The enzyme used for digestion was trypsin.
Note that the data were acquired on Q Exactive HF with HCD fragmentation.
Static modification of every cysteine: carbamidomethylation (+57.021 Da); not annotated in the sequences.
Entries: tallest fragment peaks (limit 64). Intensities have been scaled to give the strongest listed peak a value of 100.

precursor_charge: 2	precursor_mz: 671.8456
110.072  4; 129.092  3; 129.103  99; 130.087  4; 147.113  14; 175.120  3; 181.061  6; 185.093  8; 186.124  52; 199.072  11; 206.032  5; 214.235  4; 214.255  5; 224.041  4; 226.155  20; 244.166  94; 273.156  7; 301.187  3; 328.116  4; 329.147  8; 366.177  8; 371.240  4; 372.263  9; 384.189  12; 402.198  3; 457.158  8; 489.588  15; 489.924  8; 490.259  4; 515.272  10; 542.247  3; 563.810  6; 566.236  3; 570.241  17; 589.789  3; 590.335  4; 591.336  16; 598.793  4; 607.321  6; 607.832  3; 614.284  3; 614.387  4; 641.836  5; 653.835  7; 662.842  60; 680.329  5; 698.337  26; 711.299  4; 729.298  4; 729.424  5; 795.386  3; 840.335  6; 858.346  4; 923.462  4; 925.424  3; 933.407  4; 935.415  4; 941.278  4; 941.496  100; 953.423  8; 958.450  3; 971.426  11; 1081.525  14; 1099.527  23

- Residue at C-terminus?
  The residue is lysine (K).

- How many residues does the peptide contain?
  Its length is 12 residues.

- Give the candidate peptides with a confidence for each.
  ESGKPDDELKPK
Confidence: 0.99
Alternative assignments: none

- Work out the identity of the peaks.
  129.103 [y1-18] | 130.087 [y1-17] | 147.113 [y1] | 186.124 [int. GK] | 199.072 [b2-18] | 226.155 [y2-18] | 244.166 [y2] | 273.156 [int. SGK] | 328.116 [int. PDD] | 372.263 [y3] | 384.189 [b4-18] | 402.198 [b4] | 457.158 [int. PDDE] | 563.810 [y10^2] | 570.241 [int. PDDEL] | 589.789 [b11-18^2] | 598.793 [b11^2] | 607.321 [y11^2] | 614.284 [b6] | 614.387 [y5] | 662.842 [p-18^2] | 698.337 [int. PDDELK] | 711.299 [b7-18] | 729.298 [b7] | 729.424 [y6] | 840.335 [b8-18] | 858.346 [b8] | 941.496 [y8] | 953.423 [b9-18] | 971.426 [b9] | 1081.525 [b10-18] | 1099.527 [b10]

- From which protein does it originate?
  Tyrosine--tRNA ligase, cytoplasmic (yars1, Q6TGS6), residues 474 to 485.

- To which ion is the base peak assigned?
  m/z 941.496 is identified as y8, representing the last 8 residues (PDDELKPK), charge 1+.

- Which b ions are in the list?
  b4, b6, b7, b8, b9, b10 and b11.